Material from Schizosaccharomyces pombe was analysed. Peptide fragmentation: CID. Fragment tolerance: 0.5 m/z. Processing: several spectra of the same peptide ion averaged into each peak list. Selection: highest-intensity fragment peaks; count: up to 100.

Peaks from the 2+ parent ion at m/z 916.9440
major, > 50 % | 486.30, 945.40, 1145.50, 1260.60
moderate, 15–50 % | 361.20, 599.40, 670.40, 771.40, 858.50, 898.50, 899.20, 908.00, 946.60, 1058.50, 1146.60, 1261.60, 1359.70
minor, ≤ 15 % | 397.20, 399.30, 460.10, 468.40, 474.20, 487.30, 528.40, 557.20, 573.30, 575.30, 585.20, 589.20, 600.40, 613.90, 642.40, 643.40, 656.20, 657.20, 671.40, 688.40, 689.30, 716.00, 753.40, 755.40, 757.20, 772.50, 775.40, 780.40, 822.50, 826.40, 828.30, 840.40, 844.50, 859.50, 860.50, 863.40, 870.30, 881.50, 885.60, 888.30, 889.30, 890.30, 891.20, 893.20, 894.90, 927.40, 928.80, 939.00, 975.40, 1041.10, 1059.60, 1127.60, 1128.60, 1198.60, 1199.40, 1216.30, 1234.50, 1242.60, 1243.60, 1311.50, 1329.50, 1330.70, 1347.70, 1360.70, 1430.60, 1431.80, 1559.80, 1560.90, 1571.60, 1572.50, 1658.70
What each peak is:
m/z 399.30: y3
m/z 486.30: y4
m/z 599.40: y5
m/z 670.40: y6
m/z 771.40: y7
m/z 858.50: y8
m/z 945.40: y9
m/z 1058.50: y10
m/z 1145.50: y11
m/z 1260.60: y12
m/z 1359.70: y13
m/z 1430.60: y14
m/z 716.00: y14++
m/z 1559.80: y15
m/z 780.40: y15++
m/z 474.20: b4
m/z 573.30: b5
m/z 688.40: b6
m/z 775.40: b7
m/z 888.30: b8
m/z 975.40: b9
m/z 1234.50: b12
m/z 1347.70: b13
m/z 1571.60: b15
m/z 1658.70: b16
m/z 753.40: y7-H2O
m/z 840.40: y8-H2O
m/z 927.40: y9-H2O
m/z 1127.60: y11-H2O
m/z 1242.60: y12-H2O
m/z 757.20: b7-H2O
m/z 870.30: b8-H2O
m/z 1329.50: b13-H2O
m/z 860.50: y16++ or a8
m/z 908.00: parent-H2O++
m/z 487.30: y4 iso1
m/z 600.40: y5 iso1
m/z 671.40: y6 iso1
m/z 689.30: b6 iso1
m/z 772.50: y7 iso1
m/z 859.50: y8 iso1
m/z 946.60: y9 iso1
m/z 1059.60: y10 iso1
m/z 1146.60: y11 iso1
m/z 1261.60: y12 iso1
m/z 1330.70: b13-H2O iso1
m/z 1360.70: y13 iso1
m/z 1560.90: y15 iso1
m/z 1572.50: b15 iso1
Putative peptide: IC(cam)EAVDSISSTAISHSR
How sure: confident, 99%
Formula: C74H125N23O29S
Monoisotopic mass: 1831.8734 Da
Protein match: ATP-dependent 6-phosphofructokinase (pfk1, O42938)